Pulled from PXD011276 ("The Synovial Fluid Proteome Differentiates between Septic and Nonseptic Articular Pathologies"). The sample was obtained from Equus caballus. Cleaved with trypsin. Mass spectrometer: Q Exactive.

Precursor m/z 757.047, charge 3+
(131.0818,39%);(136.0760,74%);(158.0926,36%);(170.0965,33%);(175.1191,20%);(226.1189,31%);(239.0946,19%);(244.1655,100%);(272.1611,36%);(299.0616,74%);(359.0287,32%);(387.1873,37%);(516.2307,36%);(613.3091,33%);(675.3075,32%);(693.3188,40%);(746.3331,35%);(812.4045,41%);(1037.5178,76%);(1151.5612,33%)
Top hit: [Carbamidomethyl]-TLDEFTILQNPQAQYQFR
Confidence: 40%
Runners-up: another sequence or form, 60%
Assignments: 175.1191 = y1, 613.3091 = y4, 812.4045 = y6, 1037.5178 = y8, 1151.5612 = y9, 272.1611 = b2, 387.1873 = b3, 516.2307 = b4, 158.0926 = y1-NH3, 746.3331 = b6-H2O, 131.0818 = a1, 244.1655 = a2, 226.1189 = int(PQ), 136.0760 = immonium Y